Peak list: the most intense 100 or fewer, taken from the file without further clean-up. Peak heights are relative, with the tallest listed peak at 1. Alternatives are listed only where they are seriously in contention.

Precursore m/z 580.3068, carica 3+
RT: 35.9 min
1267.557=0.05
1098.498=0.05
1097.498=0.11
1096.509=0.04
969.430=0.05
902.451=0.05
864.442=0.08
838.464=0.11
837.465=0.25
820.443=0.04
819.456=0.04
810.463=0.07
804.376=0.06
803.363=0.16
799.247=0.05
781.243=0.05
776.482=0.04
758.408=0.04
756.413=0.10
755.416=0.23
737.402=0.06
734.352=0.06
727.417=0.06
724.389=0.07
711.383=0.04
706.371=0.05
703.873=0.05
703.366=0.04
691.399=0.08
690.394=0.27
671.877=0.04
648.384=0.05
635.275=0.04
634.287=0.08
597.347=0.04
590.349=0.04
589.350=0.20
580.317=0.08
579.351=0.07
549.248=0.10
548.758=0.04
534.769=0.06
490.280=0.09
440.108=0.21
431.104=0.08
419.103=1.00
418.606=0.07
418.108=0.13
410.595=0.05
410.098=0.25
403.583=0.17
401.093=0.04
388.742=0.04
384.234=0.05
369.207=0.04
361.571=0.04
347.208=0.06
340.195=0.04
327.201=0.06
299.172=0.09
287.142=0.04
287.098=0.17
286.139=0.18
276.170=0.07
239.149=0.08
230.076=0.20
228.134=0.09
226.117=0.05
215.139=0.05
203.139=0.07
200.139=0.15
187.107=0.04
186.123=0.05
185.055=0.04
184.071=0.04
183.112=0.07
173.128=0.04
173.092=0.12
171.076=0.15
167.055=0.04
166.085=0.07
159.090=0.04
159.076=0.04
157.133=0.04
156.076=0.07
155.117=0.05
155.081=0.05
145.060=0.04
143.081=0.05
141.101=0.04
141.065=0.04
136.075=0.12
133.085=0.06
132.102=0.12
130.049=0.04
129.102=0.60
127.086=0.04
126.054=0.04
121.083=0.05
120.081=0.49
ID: NIRVGGTGM(+15.99)FTVRMAL
Conf.: 99%
PTMs: oxidation on M9; Formula: C74H127N23O21S2; Calculated mass: 1737.9018 Da; Mass error: -1.9 ppm; Matched intensity: 31%; Bonds covered: 11 of 15; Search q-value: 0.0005; Taxon: Homo sapiens; Measured neutral mass: 1737.899 Da; Residues the ladder does not order: N1-I2, V4-G6, T7-G8
Fragment ions:
- 120.081: imm(F)
- 121.083: imm(F) 13C
- 132.102: y1
- 200.139: a2
- 203.139: y2
- 228.134: b2
- 299.172: b6^2
- 369.207: b8-H2O^2
- 384.234: b3
- 490.280: y4
- 589.350: y5
- 590.349: y5 13C
- 597.347: b6
- 690.394: y6
- 691.399: y6 13C
- 703.366: b13^2
- 703.873: b13^2 13C
- 727.417: a8
- 737.402: b8-H2O
- 755.416: b8
- 756.413: b8 13C
- 819.456: y7-H2O
- 820.443: y7-NH3
- 837.465: y7
- 838.464: y7 13C
- 902.451: b9

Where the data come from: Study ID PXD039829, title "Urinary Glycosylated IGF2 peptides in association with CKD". Taxonomy: Homo sapiens. Conditions of this sample: material: urine; method: CE-MS/MS, Orbitrap Velos, positive mode, HCD. There was no protease digestion in this experiment.